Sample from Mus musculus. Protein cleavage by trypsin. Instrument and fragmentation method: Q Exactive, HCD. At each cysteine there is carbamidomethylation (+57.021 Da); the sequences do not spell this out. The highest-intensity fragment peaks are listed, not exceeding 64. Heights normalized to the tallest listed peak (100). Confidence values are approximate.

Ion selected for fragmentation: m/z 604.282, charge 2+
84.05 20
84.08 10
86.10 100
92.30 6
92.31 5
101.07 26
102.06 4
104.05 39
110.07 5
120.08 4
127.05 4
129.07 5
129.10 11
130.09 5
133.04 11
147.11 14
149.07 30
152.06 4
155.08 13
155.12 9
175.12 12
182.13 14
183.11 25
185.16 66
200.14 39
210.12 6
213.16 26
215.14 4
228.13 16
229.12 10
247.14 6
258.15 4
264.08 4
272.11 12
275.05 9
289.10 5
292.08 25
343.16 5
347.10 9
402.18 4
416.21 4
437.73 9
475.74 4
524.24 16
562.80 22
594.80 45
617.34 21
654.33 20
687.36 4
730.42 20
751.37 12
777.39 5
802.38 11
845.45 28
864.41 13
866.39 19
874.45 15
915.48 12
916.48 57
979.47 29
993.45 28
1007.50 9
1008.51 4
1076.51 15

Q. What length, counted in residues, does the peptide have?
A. 10 amino acid residues.

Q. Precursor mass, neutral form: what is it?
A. The expression (m/z − 1.00728) × 2 evaluates to 1206.549 Da.

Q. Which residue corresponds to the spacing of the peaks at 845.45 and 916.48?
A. Spacing 71.03 -> alanine (A), residue mass 71.04.

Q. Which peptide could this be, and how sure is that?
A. MCADLSQNLR - firm

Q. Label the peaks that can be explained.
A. 84.05 imm(Q-NH3) | 86.10 imm(L/I) | 101.07 imm(Q) | 104.05 imm(M) | 133.04 imm(C(cam)) | 175.12 y1 | 264.08 a2 | 292.08 b2 | 347.10 internal CAD | 617.34 y5 | 730.42 y6 | 845.45 y7 | 916.48 y8 | 1076.51 y9

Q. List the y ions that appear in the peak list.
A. y1, y5, y6, y7, y8 and y9.

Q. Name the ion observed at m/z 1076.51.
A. m/z 1076.51 represents y9, namely the last 9 residues (CADLSQNLR), charge 1+.

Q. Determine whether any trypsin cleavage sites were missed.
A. None.